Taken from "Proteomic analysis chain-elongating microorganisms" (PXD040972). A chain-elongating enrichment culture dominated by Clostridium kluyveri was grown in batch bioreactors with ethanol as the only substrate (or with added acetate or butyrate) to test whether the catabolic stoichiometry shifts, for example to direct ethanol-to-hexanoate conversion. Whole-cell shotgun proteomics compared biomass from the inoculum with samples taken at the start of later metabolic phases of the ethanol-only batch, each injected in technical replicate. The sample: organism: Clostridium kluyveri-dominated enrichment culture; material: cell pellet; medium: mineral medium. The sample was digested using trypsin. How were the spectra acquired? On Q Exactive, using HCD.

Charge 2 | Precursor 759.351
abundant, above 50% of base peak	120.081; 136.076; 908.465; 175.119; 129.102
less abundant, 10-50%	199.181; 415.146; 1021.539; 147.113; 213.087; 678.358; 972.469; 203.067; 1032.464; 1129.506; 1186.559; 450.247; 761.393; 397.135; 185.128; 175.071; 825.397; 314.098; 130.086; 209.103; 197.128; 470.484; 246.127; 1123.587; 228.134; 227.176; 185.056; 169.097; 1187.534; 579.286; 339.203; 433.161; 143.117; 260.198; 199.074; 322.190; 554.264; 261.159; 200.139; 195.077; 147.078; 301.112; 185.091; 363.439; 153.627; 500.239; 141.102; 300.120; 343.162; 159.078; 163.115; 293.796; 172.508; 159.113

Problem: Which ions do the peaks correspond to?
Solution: imm F 120.081; y7-CH4SO 908.465; y1 175.119; b4-H2O 415.146; y5 678.358; y7 972.469; b2 203.067; y3 450.247; y6-CH4SO 761.393; a2 175.071; y6 825.397; b3-H2O 314.098; b2-H2O 185.056; y4 579.286; b4 433.161; y2 322.190

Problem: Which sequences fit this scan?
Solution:
1) DSETLFM(ox)VEQFR (firm, 99%)

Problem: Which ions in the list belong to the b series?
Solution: b2 and b4.

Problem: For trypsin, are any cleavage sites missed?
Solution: No site was missed.

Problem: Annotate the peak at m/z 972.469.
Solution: At m/z 972.469: y7, corresponding to the last 7 residues (FMVEQFR), charge 1+.

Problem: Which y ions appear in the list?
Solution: y1, y2, y3, y4, y5, y6 and y7.